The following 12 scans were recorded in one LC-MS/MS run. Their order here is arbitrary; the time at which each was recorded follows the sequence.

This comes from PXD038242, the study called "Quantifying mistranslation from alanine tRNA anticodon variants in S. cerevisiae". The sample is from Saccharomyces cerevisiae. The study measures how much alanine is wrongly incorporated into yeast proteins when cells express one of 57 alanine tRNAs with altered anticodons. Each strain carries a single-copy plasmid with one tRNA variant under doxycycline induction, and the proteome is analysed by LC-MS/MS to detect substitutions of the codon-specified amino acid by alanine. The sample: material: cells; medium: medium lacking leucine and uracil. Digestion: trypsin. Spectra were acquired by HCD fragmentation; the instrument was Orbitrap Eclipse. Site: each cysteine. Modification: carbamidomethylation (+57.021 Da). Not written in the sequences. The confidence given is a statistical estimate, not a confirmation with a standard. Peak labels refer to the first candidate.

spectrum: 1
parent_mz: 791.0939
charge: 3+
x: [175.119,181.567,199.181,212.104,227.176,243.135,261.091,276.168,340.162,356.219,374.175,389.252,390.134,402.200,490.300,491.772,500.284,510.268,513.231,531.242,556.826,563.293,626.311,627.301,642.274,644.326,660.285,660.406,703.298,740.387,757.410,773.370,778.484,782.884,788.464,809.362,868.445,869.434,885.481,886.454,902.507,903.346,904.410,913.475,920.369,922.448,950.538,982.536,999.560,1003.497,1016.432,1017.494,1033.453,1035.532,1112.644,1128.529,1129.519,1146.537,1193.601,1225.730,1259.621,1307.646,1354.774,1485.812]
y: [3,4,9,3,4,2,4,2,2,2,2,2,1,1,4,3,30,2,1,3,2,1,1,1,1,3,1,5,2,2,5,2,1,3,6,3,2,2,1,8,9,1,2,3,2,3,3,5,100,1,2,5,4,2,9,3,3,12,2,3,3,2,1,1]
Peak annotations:
y8+: 999.560
y8++: 500.284
b10+: 1146.537
y9+: 1112.644
a2+: 199.181
y7+: 902.507
b8+: 886.454
y6+: 788.464
b9+: 1017.494
b7+: 757.410
y5+: 660.406
y8-NH3+: 982.536
b2+: 227.176
y4+: 490.300
EM internal: 261.091
y8-NH3++: 491.772
y10+: 1225.730
b6+: 644.326
PN internal: 212.104
b11+: 1259.621
b10-NH3+: 1129.519
y1+: 175.119
b10-H2O+: 1128.529
y9++: 556.826
b8-NH3+: 869.434
PNQ internal: 340.162
b8-H2O+: 868.445
PNQK[Acetyl] internal: 510.268
y2+: 276.168
b7-NH3+: 740.387
LEM internal: 374.175
y3+: 389.252
IE internal: 243.135
b3+: 356.219
b6-H2O+: 626.311
b6-NH3+: 627.301
y11+: 1354.774
y7-NH3+: 885.481
y12+: 1485.812
EME internal: 390.134
SSNL internal: 402.200
Top hit: LIESSNLEMEIIPNQK[Acetyl]TITR (very strong)
Recorded at 71.8 min

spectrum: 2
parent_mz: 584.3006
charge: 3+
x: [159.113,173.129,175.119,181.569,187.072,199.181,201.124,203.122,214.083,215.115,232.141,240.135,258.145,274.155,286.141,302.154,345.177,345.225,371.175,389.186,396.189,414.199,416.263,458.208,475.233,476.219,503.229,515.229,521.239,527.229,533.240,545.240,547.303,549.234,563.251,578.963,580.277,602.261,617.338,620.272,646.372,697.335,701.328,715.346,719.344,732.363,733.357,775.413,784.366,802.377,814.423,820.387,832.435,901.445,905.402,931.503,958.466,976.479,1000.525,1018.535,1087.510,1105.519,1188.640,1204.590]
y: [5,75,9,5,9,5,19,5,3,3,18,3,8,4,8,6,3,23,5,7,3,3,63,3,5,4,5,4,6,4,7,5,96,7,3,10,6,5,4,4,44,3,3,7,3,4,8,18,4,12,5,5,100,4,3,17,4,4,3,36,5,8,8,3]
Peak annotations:
y8+: 832.435
y5+: 547.303
a2+: 173.129
y4+: 416.263
y6+: 646.372
y10+: 1018.535
y3+: 345.225
b2+: 201.124
y7+: 775.413
y2+: 232.141
y9+: 931.503
b8-H2O+: 802.377
GE internal: 187.072
y1+: 175.119
VGE internal: 286.141
b11+: 1105.519
y11+: 1188.640
b3+: 258.145
b7+: 733.357
SMK[Acetyl] internal: 389.186
b7-H2O+: 715.346
MK[Acetyl] internal: 302.154
b8+: 820.387
b11-H2O+: 1087.510
b6-H2O+: 545.240
y8-H2O+: 814.423
SMK[Acetyl]-H2O internal: 371.175
b9-H2O+: 901.445
b10-H2O+: 958.466
b10+: 976.479
y5++: 274.155
SSMK[Acetyl] internal: 476.219
b3-H2O+: 240.135
y2-NH3+: 215.115
b4+: 345.177
b6+: 563.251
y10-H2O+: 1000.525
b5-H2O+: 414.199
b12+: 1204.590
Top hit: SIGSSMK[Acetyl]SVGEVMAIGR (very strong)
Recorded at 69.6 min

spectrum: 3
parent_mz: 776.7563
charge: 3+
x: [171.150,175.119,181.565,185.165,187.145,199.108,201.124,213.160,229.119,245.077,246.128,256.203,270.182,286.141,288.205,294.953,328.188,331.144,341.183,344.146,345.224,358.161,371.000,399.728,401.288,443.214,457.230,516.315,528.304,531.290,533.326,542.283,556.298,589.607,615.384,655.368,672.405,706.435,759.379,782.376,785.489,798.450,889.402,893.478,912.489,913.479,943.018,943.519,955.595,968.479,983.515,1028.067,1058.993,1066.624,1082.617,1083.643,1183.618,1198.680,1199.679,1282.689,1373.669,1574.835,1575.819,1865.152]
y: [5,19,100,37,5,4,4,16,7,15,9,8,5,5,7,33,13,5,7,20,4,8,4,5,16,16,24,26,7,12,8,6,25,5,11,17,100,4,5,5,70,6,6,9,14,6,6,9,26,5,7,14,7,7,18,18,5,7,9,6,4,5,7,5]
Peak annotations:
y6+: 672.405
y7+: 785.489
a2+: 185.165
y4+: 516.315
y8+: 955.595
b5+: 556.298
b4+: 457.230
DEV internal: 344.146
y1+: 175.119
b6+: 655.368
y3+: 401.288
b2+: 213.160
DEVV internal: 443.214
DE internal: 245.077
b3+: 328.188
y5+: 615.384
y10+ isotope: 1199.679
y9-H2O++: 533.326
LDE internal: 358.161
y9-NH3+: 1066.624
a5+: 528.304
y2+: 288.205
y10+: 1198.680
b9+: 983.515
LD internal: 229.119
LGV internal: 270.182
b12+: 1373.669
LD-CO internal: 201.124
Top hit: VLDEVVVDNFDQK[Acetyl]LGVDIIR (very strong)
Recorded at 92.3 min

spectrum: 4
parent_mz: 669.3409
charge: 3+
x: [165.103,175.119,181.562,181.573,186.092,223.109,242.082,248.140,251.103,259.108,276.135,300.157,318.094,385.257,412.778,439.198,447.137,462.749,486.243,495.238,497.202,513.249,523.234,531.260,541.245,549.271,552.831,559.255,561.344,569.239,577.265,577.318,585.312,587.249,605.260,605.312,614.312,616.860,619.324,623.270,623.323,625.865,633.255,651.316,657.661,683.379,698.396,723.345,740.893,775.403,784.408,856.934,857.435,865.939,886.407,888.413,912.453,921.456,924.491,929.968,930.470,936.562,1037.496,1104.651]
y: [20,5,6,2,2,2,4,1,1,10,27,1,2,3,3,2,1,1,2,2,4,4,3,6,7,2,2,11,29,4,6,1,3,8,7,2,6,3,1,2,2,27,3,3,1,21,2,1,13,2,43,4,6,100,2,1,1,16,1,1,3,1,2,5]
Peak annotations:
y14++: 865.939
y13++: 784.408
y9++: 561.344
b2+: 276.135
y10++: 625.865
y11++: 683.379
y15-NH3++: 921.456
y12++: 740.893
b2-NH3+: 259.108
y14-NH3++: 857.435
y1+: 175.119
y9-NH3+: 1104.651
y14-H2O++: 856.934
y3+: 385.257
y15++ isotope: 930.470
y6++: 412.778
y10-H2O++: 616.860
b3+: 439.198
y9-NH3++: 552.831
y13-H2O++: 775.403
SDD internal: 318.094
YS-CO internal: 223.109
SDDE internal: 447.137
y15++: 929.968
y7-NH3+: 936.562
YS internal: 251.103
a2+: 248.140
EK[Acetyl] internal: 300.157
Top hit: FQYSDDEPAEK[Acetyl]IRPLR (very strong)
Recorded at 49.2 min

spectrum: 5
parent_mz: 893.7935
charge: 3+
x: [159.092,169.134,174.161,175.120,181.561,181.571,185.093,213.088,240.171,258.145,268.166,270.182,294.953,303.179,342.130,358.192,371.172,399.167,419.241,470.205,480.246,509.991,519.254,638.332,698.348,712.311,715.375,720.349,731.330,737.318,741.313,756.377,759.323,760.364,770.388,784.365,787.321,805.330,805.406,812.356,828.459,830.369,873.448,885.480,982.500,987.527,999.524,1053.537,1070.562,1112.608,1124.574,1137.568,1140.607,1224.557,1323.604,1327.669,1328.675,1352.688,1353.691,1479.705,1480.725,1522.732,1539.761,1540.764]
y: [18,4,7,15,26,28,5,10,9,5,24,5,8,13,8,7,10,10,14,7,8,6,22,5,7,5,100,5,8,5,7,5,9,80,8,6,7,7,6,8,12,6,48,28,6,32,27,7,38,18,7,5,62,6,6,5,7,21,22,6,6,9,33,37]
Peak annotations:
y6+: 715.375
b6+: 760.364
b9+: 1140.607
b7+: 873.448
y10+: 1070.562
y14+ isotope: 1540.764
y14+: 1539.761
y8+: 885.480
y9+: 999.524
PK[Acetyl] internal: 268.166
y4+: 519.254
b11+ isotope: 1353.691
b11+: 1352.688
imm(W): 159.092
a9+: 1112.608
y1+: 175.120
b3+: 419.241
y2+: 303.179
y7+: 828.459
PD internal: 213.088
PDW internal: 399.167
PK[Acetyl]-CO internal: 240.171
y14-NH3+: 1522.732
PK[Acetyl]PD internal: 480.246
PED internal: 342.130
y14++: 770.388
PDWA internal: 470.205
y12+ isotope: 1328.675
y10-NH3+: 1053.537
y6++: 358.192
y6-NH3+: 698.348
b20++: 1124.574
b13++: 805.406
y9-NH3+: 982.500
y12+: 1327.669
PD-CO internal: 185.093
Top hit: RYVPEDIPK[Acetyl]PDWAANGLPVSEQR (very strong)
Recorded at 66.3 min

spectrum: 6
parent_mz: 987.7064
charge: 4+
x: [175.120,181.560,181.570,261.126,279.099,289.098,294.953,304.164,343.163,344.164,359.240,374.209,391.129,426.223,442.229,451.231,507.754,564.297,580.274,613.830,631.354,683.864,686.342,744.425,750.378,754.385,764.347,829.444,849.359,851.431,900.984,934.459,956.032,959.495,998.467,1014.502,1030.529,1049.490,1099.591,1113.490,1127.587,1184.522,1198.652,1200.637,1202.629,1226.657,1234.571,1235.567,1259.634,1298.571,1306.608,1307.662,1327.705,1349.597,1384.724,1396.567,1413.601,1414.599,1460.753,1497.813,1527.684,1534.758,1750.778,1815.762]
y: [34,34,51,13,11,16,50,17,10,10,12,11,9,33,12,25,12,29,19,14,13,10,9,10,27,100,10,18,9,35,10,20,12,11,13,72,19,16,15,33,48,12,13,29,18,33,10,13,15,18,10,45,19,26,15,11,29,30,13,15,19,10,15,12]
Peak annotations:
b7+: 754.385
b9+: 1014.502
b10+: 1127.587
b8+: 851.431
y1+: 175.120
b8++: 426.223
y8+: 1113.490
b11+: 1226.657
y11+ isotope: 1414.599
b10++: 564.297
y11+: 1413.601
y5+: 750.378
y11-CH4SO+: 1349.597
y3+: 451.231
y7-CH4SO+: 934.459
y4+: 580.274
b12+: 1327.705
y10+: 1298.571
y2+: 304.164
CGA internal: 289.098
y8-CH4SO+: 1049.490
b14+: 1497.813
a10+: 1099.591
y15-CH4SO+: 1750.778
b13+: 1384.724
b11++: 613.830
PY internal: 261.126
y10-CH4SO+ isotope: 1235.567
y7+: 998.467
b9++: 507.754
y9+: 1184.522
y11-NH3+: 1396.567
PYL internal: 374.209
b13-H2O++: 683.864
NID internal: 343.163
y10-CH4SO+: 1234.571
CET internal: 391.129
Top hit: RPASNIDPYLVTGIM[Oxidation]CETVCGAIDNADM[Oxidation]TK[Acetyl]EFER (very strong)
Recorded at 73.2 min

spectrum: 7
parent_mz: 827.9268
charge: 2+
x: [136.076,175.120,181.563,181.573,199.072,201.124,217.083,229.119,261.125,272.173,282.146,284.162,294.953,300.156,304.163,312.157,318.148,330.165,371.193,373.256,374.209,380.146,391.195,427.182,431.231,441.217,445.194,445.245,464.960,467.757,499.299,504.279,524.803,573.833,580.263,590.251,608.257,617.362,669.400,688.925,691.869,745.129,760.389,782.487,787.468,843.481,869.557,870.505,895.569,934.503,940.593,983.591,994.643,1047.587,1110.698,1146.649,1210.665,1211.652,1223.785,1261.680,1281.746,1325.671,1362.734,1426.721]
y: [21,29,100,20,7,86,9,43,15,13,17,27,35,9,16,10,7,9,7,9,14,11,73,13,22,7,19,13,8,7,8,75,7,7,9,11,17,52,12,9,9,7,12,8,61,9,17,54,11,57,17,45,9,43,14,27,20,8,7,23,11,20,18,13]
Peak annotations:
a2+: 201.124
y4+: 504.279
y3+: 391.195
y6+: 787.468
y7+: 934.503
y7-CH4SO+: 870.505
y5+: 617.362
y8-CH4SO+: 983.591
b2+: 229.119
y8+: 1047.587
y1+: 175.120
y9-CH4SO+: 1146.649
y10-CH4SO+: 1261.680
LM[Oxidation]K[Acetyl] internal: 431.231
imm(Y): 136.076
y10+: 1325.671
b4+: 445.194
y11-CH4SO+: 1362.734
b5+: 608.257
y2+: 304.163
LM[Oxidation] internal: 261.125
b4-H2O+: 427.182
y11+: 1426.721
b5-H2O+: 590.251
TDY internal: 380.146
b3-H2O+: 312.157
b3+: 330.165
a5+: 580.263
TD internal: 217.083
M[Oxidation]K[Acetyl] internal: 318.148
y7++: 467.757
TD-H2O internal: 199.072
Top hit: DLTDYLM[Oxidation]K[Acetyl]ILSER (very strong)
Recorded at 102.5 min

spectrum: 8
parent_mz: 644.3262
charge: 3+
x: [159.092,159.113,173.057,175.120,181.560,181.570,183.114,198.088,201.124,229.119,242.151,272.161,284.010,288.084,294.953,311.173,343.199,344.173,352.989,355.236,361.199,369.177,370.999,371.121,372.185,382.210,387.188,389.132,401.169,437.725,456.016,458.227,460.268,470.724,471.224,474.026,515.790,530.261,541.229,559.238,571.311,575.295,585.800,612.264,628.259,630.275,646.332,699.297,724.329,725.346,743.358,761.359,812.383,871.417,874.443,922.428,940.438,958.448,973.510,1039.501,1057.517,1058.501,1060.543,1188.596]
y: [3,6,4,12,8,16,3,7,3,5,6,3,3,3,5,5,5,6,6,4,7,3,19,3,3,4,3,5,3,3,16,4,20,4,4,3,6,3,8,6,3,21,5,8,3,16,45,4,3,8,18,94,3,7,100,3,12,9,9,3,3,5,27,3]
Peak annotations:
y7+: 874.443
y6+: 761.359
y5+: 646.332
y9+: 1060.543
y4+: 575.295
y3+: 460.268
b7+: 743.358
b6+: 630.275
y1+: 175.120
b9-H2O+: 940.438
b9+: 958.448
y8+: 973.510
b5-H2O+: 541.229
b7-H2O+: 725.346
b6-H2O+: 612.264
y2+: 361.199
b8+: 871.417
y2-NH3+: 344.173
b5+: 559.238
K[Acetyl]A internal: 242.151
TK[Acetyl]A internal: 343.199
LD internal: 229.119
b11++: 585.800
b4+: 389.132
DTK[Acetyl]A internal: 458.227
b2+: 173.057
b9-H2O++ isotope: 471.224
b9-H2O++: 470.724
K[Acetyl]AL internal: 355.236
TK[Acetyl] internal: 272.161
b10+: 1057.517
DTK[Acetyl]-H2O internal: 369.177
y7++: 437.725
imm(W): 159.092
DTK[Acetyl] internal: 387.188
b3+: 288.084
LD-CO internal: 201.124
DADV internal: 401.169
b4-H2O+: 371.121
y10+: 1188.596
b10-H2O+: 1039.501
b7++: 372.185
Top hit: GDDTK[Acetyl]ALQSVLDADVWR (very strong)
Recorded at 82.1 min

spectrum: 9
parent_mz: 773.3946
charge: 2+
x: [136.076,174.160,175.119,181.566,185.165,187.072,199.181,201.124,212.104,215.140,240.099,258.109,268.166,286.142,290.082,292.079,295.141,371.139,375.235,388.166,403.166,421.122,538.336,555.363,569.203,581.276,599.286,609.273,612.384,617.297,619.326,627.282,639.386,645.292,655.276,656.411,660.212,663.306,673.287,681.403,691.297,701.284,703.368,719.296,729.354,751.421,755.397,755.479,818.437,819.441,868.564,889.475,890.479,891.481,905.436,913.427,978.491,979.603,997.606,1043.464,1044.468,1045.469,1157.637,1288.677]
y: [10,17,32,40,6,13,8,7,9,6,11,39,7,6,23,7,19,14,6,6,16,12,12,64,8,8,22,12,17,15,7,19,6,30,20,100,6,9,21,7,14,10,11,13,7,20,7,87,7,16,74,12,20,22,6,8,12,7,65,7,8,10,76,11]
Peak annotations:
y5+: 656.411
y6+: 755.479
y9+: 1157.637
y7+: 868.564
y8+: 997.606
y4+: 555.363
b3+: 258.109
y1+: 175.119
CE internal: 290.082
CEL internal: 403.166
b4-H2O+: 371.139
b2+: 187.072
MCE internal: 421.122
y4-NH3+: 538.336
y10+: 1288.677
b3-H2O+: 240.099
y8-H2O+: 979.603
MC internal: 292.079
VT internal: 201.124
PK[Acetyl] internal: 268.166
y5-NH3+: 639.386
b6-H2O+: 660.212
Top hit: EGAMCELVTPK[Acetyl]IR (very strong)
Recorded at 57.9 min

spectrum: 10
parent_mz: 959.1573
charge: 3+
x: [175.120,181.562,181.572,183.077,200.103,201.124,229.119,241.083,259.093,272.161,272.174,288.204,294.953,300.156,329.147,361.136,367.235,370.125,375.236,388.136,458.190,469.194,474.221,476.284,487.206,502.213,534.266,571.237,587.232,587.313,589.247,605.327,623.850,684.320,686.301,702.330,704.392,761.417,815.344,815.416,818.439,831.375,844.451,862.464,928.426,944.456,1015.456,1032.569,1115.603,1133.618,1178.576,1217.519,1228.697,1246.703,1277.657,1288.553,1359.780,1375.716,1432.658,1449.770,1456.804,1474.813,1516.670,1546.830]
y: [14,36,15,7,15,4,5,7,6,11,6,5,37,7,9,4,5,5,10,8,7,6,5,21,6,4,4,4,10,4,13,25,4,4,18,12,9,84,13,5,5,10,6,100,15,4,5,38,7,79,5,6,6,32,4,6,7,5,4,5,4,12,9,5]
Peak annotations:
y8+: 862.464
y7+: 761.417
y10+: 1133.618
y9+: 1032.569
y11+: 1246.703
y5+: 605.327
y4+: 476.284
b6+: 686.301
b8+: 928.426
b2+: 200.103
y1+: 175.120
b7+: 815.344
y13+: 1474.813
TK[Acetyl] internal: 272.161
y3+: 375.236
b5+: 587.232
y6+: 704.392
b3+: 329.147
b14+: 1516.670
EEE internal: 388.136
b4+: 458.190
y10-H2O+: 1115.603
y12+: 1359.780
DAL internal: 300.156
EE-H2O internal: 241.083
b2-NH3+: 183.077
y11-H2O+: 1228.697
EE internal: 259.093
EEEV internal: 487.206
b12+: 1288.553
b11+: 1217.519
y8-H2O+: 844.451
y2+: 288.204
b9+: 1015.456
EV internal: 229.119
EEE-H2O internal: 370.125
LS internal: 201.124
SSDA internal: 361.136
y11++: 623.850
y5-H2O+: 587.313
y13-H2O+: 1456.804
Top hit: AQEEEVELSSDALDLLTK[Acetyl]TGVETSLR (very strong)
Recorded at 96.4 min

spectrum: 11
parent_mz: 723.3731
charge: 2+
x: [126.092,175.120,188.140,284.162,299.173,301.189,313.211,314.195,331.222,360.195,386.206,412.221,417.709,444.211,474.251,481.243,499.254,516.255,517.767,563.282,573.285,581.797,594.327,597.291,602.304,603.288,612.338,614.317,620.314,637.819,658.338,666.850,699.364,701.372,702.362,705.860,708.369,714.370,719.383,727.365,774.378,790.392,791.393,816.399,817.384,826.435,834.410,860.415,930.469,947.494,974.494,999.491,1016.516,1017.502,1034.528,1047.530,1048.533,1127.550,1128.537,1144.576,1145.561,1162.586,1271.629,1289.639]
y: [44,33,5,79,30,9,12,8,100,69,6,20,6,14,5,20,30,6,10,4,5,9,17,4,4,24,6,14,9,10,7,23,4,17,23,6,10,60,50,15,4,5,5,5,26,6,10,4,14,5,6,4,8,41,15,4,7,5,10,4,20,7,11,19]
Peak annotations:
y2+: 331.222
b2+: 284.162
y6++: 360.195
precursor-H2O++: 714.370
y6+: 719.383
imm(K(ac)-NH3): 126.092
y9-NH3+: 1017.502
y1+: 175.120
K[Acetyl]Q internal: 299.173
b4+: 499.254
y7-NH3+: 817.384
y5-NH3+: 603.288
y11++: 666.850
y6-NH3+: 702.362
b4-H2O+: 481.243
y10-NH3+: 1145.561
b3+: 412.221
y6-H2O+: 701.372
b5-H2O+: 594.327
b6+: 727.365
y9+: 1034.528
QSLD internal: 444.211
y8-NH3+: 930.469
y2-H2O+: 313.211
b11+: 1271.629
y9++: 517.767
y7+: 834.410
y10++: 581.797
y5+: 620.314
y9-H2O+: 1016.516
y2-NH3+: 314.195
y10+: 1162.586
y11-NH3++: 658.338
b7+: 826.435
K[Acetyl]QS internal: 386.206
y7++: 417.709
y4-NH3+: 516.255
b5+: 612.338
y8++: 474.251
y10-NH3++: 573.285
y8+: 947.494
y7-H2O+: 816.399
y10-H2O+: 1144.576
y5-H2O+: 602.304
Top hit: [Acetyl]-AK[Acetyl]QSLDVSSDRR (very strong)
Recorded at 30.9 min

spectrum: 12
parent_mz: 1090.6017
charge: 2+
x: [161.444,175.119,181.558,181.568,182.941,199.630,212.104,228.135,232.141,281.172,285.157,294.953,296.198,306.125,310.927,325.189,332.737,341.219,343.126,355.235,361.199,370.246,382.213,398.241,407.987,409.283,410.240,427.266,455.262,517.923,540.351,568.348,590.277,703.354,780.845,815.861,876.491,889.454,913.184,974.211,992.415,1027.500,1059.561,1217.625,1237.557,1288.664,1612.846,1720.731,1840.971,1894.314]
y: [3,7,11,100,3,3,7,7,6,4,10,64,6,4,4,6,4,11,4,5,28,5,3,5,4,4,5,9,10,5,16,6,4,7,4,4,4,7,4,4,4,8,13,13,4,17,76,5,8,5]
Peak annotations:
y15+: 1612.846
y2+: 361.199
y12+: 1288.664
a6+: 540.351
y9+: 1059.561
y11+: 1217.625
b3+: 341.219
b5+: 455.262
GK[Acetyl]G internal: 285.157
a5+: 427.266
y7+: 889.454
GGI internal: 228.135
y5+: 703.354
y1+: 175.119
IPN internal: 325.189
b6+: 568.348
b4+: 398.241
a4+: 370.246
Top hit: LGK[Acetyl]GGIPNLASAGLSVLNDWR (strong)
Recorded at 98.9 min